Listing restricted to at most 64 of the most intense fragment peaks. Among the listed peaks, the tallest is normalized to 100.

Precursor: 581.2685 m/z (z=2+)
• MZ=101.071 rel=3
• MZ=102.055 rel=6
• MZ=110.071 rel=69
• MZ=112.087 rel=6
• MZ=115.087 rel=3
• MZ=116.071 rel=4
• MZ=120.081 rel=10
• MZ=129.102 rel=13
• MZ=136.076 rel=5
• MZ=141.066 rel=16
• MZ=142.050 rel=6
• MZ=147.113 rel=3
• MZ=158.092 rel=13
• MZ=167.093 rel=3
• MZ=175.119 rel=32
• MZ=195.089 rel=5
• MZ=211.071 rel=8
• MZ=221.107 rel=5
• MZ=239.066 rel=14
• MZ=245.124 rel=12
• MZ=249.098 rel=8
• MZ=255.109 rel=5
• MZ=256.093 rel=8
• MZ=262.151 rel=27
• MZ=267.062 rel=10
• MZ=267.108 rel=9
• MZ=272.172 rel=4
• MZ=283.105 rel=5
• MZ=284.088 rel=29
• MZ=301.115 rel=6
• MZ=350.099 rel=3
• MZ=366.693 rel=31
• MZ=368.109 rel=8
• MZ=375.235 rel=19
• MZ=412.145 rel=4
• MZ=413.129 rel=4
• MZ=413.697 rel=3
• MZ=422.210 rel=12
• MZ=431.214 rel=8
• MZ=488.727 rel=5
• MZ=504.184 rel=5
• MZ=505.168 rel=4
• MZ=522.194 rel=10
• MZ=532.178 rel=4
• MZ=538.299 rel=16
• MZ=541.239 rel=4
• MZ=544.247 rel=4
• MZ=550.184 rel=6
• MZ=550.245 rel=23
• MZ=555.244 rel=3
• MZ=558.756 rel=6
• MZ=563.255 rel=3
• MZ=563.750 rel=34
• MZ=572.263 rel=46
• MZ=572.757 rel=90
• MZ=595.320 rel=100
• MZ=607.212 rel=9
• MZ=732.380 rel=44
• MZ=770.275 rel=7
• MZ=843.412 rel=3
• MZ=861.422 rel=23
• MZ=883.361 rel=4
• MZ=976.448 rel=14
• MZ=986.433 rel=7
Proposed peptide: (cam)-QDEHGYISR (confidence 30%)
Identified fragments: {"175.12": "y1", "262.15": "y2", "375.24": "y3", "538.30": "y4", "595.32": "y5", "732.38": "y6", "366.69": "y6^2", "861.42": "y7", "431.21": "y7^2", "976.45": "y8", "488.73": "y8^2", "301.12": "b2", "245.12": "y2-17", "843.41": "y7-18", "422.21": "y7-18^2", "283.11": "b2-18", "284.09": "b2-17", "412.15": "b3-18", "413.13": "b3-17", "550.18": "b4-17", "607.21": "b5-17", "770.28": "b6-17", "883.36": "b7-17", "158.09": "a1", "572.26": "precursor-18^2", "572.76": "precursor-17^2", "167.09": "HG-28 internal", "195.09": "HG internal", "249.10": "EH-18 internal", "267.11": "EH internal", "101.07": "immonium Q", "102.06": "immonium E", "110.07": "immonium H", "112.09": "immonium R-17", "136.08": "immonium Y"}

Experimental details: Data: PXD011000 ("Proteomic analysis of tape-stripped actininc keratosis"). Sample species: Homo sapiens. Experimental condition: material: skin stratum corneum (tape strip); clinical group: actinic keratosis lesion. Digestion enzyme: trypsin. Fragmentation was carried out by HCD, with Q Exactive as the instrument.